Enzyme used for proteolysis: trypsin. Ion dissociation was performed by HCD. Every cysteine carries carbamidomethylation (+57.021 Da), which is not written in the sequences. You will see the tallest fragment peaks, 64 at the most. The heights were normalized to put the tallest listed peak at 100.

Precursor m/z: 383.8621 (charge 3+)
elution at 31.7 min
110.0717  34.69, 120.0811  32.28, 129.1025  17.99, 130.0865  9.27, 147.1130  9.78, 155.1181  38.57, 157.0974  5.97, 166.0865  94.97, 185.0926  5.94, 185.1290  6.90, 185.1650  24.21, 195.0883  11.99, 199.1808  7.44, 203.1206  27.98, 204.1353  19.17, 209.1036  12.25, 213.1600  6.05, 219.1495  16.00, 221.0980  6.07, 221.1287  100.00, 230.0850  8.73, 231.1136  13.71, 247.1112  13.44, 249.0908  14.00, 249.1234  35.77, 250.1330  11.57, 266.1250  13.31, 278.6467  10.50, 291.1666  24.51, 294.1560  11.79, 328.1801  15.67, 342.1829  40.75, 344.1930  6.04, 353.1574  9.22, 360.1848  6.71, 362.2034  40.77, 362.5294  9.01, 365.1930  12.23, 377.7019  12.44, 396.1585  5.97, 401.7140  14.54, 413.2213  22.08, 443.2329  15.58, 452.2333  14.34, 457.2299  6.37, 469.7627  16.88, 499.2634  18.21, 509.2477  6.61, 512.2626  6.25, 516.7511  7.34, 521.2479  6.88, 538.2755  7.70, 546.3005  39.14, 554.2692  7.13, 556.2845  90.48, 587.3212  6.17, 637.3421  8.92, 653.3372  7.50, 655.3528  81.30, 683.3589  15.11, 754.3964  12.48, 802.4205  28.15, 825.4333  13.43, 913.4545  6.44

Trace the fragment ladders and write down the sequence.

With a charge of 3+, the precursor at m/z 383.8621 amounts to 1148.564 Da as a neutral molecule.

Start at 19.018 (water plus a proton) and follow the y series from the C-terminus:
y1 147.1130: +128.0952 = K
y2 204.1353: +57.0223 = G
y3 291.1666: +87.0313 = S
y4 362.2034: +71.0368 = A
y5 499.2634: +137.0600 = H
y6 556.2845: +57.0211 = G
y7 655.3528: +99.0683 = V
y8 802.4205: +147.0677 = F
How far from the last y ion to MH+? 347.15 = a gap, not read here

Result: {347.15}FVGHASGK, incomplete where a mass is shown.

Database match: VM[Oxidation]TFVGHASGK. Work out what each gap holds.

VM[Oxidation]T weighs 347.151, for the gap of 347.15.
The peptide's calculated mass is 1148.565 Da.

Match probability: 99%
Ions assigned: 110.0717 imm. H | 120.0811 imm. F | 129.1025 y1-H2O | 130.0865 y1-NH3 | 147.1130 y1 | 157.0974 internal VG | 195.0883 internal GH | 204.1353 y2 | 209.1036 internal HA | 221.1287 internal TF-CO | 231.1136 internal TF-H2O | 247.1112 b2 | 249.0908 internal M[Oxidation]T | 249.1234 internal TF | 250.1330 y5++ | 266.1250 internal GHA | 278.6467 y6++ | 291.1666 y3 | 294.1560 internal VGH | 328.1801 y7++ | 344.1930 y4-H2O | 353.1574 internal GHAS | 362.2034 y4 | 362.5294 prec-CH4SO+++ | 365.1930 internal VGHA | 396.1585 internal M[Oxidation]TF | 401.7140 y8++ | 443.2329 y9-H2O++ | 452.2333 y9++ | 499.2634 y5 | 516.7511 y10-H2O++ | 538.2755 y6-H2O | 556.2845 y6 | 587.3212 b6-CH4SO | 637.3421 y7-H2O | 655.3528 y7 | 802.4205 y8